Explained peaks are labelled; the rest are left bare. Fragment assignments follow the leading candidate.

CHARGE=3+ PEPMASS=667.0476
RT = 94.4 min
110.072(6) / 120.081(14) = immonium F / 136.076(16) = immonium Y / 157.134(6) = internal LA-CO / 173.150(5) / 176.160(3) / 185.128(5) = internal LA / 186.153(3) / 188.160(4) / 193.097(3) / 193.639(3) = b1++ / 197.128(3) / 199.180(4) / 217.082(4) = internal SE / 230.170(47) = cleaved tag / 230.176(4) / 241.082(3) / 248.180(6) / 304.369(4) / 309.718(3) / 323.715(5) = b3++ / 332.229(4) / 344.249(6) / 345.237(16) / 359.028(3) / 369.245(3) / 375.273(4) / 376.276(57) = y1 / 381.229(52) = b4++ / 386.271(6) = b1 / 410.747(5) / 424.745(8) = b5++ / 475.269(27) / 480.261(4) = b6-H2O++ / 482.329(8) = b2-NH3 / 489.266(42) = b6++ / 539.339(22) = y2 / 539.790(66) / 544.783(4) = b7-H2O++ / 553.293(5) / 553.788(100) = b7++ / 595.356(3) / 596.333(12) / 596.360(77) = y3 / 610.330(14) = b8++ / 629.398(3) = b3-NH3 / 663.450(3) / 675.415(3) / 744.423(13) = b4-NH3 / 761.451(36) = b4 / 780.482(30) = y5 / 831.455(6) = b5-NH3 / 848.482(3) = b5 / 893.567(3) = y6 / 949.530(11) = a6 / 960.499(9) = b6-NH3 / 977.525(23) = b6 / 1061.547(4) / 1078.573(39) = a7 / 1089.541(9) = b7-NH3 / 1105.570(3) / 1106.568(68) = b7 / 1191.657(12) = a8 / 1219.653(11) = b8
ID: (tmt)-RIFDSEEILAGYK(tmt) (prob. 99%)
Formula: C86[13C]8H149N19[15N]2O26 | Calculated mass: 1998.1192 Da | Precursor mass error: +0.9 ppm | Matched intensity: 78% | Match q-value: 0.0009 | Measured neutral mass: 1998.121 Da | Order not fixed by the main ion series: I2-F3, L9-A10

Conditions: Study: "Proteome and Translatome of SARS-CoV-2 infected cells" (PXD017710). This one is from Homo sapiens. Experimental condition: run type: fraction series; material: cells; fraction: 5. Cleavage enzyme: trypsin. MS instrument: Q Exactive HF | fragmentation: HCD.